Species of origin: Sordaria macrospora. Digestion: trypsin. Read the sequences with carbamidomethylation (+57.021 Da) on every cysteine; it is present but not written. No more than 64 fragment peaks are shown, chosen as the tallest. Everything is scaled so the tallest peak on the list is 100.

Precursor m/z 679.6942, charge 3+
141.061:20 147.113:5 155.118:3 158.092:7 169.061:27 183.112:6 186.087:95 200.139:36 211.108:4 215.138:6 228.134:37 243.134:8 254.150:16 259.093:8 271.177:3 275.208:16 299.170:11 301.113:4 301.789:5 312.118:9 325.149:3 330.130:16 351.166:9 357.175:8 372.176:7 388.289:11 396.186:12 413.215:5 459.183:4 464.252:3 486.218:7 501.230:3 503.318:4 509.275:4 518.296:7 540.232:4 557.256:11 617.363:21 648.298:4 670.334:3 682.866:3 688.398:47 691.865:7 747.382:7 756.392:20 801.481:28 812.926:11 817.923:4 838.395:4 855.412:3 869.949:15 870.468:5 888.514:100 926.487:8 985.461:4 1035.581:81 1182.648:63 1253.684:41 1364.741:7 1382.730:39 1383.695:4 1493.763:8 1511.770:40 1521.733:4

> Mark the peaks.
147.113,y_1
275.208,y_2
388.289,y_3
503.318,y_4
617.363,y_5
688.398,y_6
801.481,y_7
888.514,y_8
1035.581,y_9
518.296,y_9++
1182.648,y_10
1253.684,y_11
1382.730,y_12
691.865,y_12++
1511.770,y_13
756.392,y_13++
812.926,y_14++
869.949,y_15++
926.487,y_16++
186.087,b_2
299.170,b_3
413.215,b_4
855.412,b_8
682.866,y_12-H2O++
1493.763,y_13-H2O
747.382,y_13-H2O++
169.061,b_2-NH3
396.186,b_4-NH3
509.275,b_5-NH3
838.395,b_8-NH3
985.461,b_9-NH3
158.092,a_2
271.177,a_3
200.139,int NI-CO
215.138,int IE-CO
228.134,int NI
243.134,int IE
259.093,int EE
301.113,int AND
312.118,int EEA-H2O
330.130,int EEA
357.175,int NIE
372.176,int IEE
486.218,int NIEE

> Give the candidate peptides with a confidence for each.
1) ANINIEEAFFSLANDIKK (0.99)

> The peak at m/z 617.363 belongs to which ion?
mz=617.363; ion=y_5; description=the last 5 residues (NDIKK), charge 1+

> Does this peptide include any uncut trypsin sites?
Count: 1. Location: after K17.

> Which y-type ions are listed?
y1, y2, y3, y4, y5, y6, y7, y8, y9, y10, y11, y12, y13, y14, y15 and y16.